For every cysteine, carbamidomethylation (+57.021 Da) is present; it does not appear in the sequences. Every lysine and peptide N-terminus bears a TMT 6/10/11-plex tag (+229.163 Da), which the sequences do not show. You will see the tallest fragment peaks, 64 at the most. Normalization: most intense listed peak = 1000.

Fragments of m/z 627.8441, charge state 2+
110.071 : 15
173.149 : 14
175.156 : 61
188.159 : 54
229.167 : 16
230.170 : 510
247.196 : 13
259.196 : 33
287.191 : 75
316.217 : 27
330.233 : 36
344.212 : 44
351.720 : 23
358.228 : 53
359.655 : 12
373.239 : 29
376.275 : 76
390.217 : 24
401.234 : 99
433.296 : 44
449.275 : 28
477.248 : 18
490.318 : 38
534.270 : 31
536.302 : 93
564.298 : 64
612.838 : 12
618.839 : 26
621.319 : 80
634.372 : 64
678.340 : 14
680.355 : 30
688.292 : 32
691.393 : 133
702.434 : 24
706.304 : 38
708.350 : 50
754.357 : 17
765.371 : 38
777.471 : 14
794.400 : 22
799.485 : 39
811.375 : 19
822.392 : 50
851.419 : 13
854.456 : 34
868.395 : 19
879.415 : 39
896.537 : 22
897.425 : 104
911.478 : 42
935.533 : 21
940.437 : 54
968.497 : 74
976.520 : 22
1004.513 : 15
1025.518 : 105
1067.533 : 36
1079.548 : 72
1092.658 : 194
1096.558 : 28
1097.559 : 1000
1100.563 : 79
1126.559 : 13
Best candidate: NYGGSGNK
ID confidence: 55%
Alternative assignments: NGYGSGNK (45%)
Identified fragments, assuming the first: 230.170 intact tag | 316.217 a(1) | 344.212 b(1) | 376.275 y(1) | 490.318 y(2) | 536.302 a(3) | 564.298 b(3) | 618.839 precursor-H2O^2 | 621.319 b(4) | 634.372 y(4) | 680.355 a(5) | 691.393 y(5) | 708.350 b(5) | 765.371 b(6) | 851.419 a(7) | 879.415 b(7) | 911.478 y(7)

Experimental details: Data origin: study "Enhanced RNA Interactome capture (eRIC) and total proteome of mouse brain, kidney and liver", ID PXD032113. The sample comes from Mus musculus. Ex vivo enhanced RNA interactome capture (eRIC) was used to define the RNA-bound proteomes of mouse brain, kidney and liver, comparing UV-crosslinked organ cryosections with non-crosslinked controls and with the total proteome input. The protease used was trypsin. Recorded on Orbitrap Fusion Lumos.